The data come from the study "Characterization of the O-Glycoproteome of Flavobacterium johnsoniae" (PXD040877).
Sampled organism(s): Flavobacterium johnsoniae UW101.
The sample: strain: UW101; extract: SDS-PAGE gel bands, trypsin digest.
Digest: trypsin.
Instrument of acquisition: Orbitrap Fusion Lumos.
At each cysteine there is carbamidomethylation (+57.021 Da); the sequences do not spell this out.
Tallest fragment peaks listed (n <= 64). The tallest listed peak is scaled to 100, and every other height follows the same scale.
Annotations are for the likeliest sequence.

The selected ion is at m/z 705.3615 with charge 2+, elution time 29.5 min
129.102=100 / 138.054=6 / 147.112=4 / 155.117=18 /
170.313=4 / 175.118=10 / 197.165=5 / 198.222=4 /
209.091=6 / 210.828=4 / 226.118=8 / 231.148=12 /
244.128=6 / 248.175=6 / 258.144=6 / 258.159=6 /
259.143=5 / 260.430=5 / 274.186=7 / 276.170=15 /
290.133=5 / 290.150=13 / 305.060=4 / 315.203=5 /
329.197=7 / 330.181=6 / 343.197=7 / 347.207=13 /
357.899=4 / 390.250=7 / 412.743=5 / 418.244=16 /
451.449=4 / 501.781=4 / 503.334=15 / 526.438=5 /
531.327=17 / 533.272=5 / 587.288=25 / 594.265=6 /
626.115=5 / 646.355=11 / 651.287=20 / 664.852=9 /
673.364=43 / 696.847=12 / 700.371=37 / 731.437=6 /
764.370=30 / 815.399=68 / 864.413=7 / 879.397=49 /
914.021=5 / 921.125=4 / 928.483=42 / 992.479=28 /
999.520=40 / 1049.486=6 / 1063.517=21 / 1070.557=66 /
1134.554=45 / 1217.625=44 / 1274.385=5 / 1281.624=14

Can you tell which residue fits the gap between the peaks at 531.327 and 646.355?
Gap 115.028: aspartate (D), residue mass 115.027.

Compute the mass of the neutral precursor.
Taking the proton mass 1.00728 off the m/z and then multiplying by 2 gives 1408.708 Da.

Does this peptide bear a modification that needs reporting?
Yes, specifically oxidation on M12.

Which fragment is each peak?
- y1 +R, 175.12
- y5, 594.27
- y6 +G, 651.29
- y7 +I, 764.37
- y8 +D, 879.40
- y9 +I, 992.48
- y10 +A, 1063.52
- y11 +A, 1134.55
- y12 +F, 1281.62
- b2 +KF, 276.17
- b3 +A, 347.21
- b4 +A, 418.24
- b5 +I, 531.33
- b6 +D, 646.36
- y6-CH4SO, 587.29
- y7-CH4SO, 700.37
- y8-CH4SO, 815.40
- y9-CH4SO, 928.48
- y12-CH4SO, 1217.63
- b2-H2O, 258.16
- b2-NH3, 259.14
- b3-H2O, 329.20
- b3-NH3, 330.18
- b10-H2O, 999.52
- b11-H2O, 1070.56
- a2, 248.18
- a4, 390.25
- a5, 503.33
- precursor-CH4SO^2, 673.36
- precursor-NH3^2, 696.85
- internal IGS, 258.14
- internal FAA, 290.15

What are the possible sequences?
* KFAAIDIGSNAM[+15.9949]R, probability 0.99

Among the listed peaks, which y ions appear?
y1, y5, y6, y7, y8, y9, y10, y11 and y12.

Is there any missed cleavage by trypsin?
1, on the C-terminal side of K1.

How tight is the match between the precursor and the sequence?
The calculated m/z comes out at 705.3639, for an error of -3.4 ppm.